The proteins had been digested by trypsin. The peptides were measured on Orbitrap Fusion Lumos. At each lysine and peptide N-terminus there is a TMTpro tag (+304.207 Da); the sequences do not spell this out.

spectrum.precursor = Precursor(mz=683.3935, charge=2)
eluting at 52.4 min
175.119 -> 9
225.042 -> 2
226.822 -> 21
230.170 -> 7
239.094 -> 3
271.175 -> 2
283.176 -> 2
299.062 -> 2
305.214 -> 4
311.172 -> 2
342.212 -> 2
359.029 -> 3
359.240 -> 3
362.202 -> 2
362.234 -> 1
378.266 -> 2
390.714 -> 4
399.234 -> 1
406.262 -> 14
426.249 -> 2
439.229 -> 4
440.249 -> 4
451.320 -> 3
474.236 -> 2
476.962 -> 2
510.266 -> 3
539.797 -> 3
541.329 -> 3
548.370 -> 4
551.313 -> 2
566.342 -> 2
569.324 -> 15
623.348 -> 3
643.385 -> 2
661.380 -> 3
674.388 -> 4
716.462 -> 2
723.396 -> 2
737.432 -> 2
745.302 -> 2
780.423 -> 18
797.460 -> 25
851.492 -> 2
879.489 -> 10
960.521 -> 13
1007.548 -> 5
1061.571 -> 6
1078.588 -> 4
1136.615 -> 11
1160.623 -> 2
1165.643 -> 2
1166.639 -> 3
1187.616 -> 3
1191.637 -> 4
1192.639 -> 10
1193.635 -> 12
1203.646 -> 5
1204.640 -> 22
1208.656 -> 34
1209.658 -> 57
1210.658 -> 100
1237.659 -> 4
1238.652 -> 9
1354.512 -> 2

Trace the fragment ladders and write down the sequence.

The precursor at m/z 683.3935, charge 2+, has a neutral mass of 1364.772 Da.

Starting from water plus a proton (19.018), the y series reads from the C-terminus:
y1 175.119: +156.101 = R
y3 359.240: +184.121 = a mass that would fit A + L/I
y ion 643.385: +284.145 = a mass that would fit F + H, or Q + R
y ion 797.460: +154.075 = a mass that would fit G + P
y ion 960.521: +163.061 = Y
Spacing between the final y ion and MH+: 405.26 = T with the terminal +304.21

b ladder from the N-terminus, baseline proton = 1.007:
b1 406.262: +405.255 = T with the terminal +304.21
b2 569.324: +163.062 = Y
b4 723.396: +154.072 = a mass that would fit G + P
b5 780.423: +57.027 = G
b6 879.489: +99.066 = V
b7 1007.548: +128.059 = Q
b8 1078.588: +71.040 = A
Last b ion to whole peptide (MH+, less water): 269.18 = a mass that would fit L/I + R

Given the precursor mass, the b ion at 1078.588 and the y ion at 175.119 break bonds that are 113.08 apart: L/I

Putting the steps together: TY[154.072 Da]GVQALR. This is not a full sequence. Any L could be I.

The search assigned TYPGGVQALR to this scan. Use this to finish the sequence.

The gap of 154.072 is PG, calculated 154.074.
Calculated mass 1364.774 Da; observed 1364.772 Da.

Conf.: 99%
Fragment annotation: 175.119 is y1, 271.175 is y2-NH3, 305.214 is intact tag, 311.172 is int PGGV, 342.212 is y3-NH3, 359.240 is y3, 378.266 is a1, 399.234 is y8++, 406.262 is b1, 439.229 is int PGGVQ, 510.266 is int PGGVQA, 541.329 is a2, 551.313 is b2-H2O, 569.324 is b2, 643.385 is y6, 674.388 is precursor-H2O++, 723.396 is b4, 780.423 is b5, 797.460 is y8, 851.492 is a6, 879.489 is b6, 960.521 is y9, 1007.548 is b7, 1078.588 is b8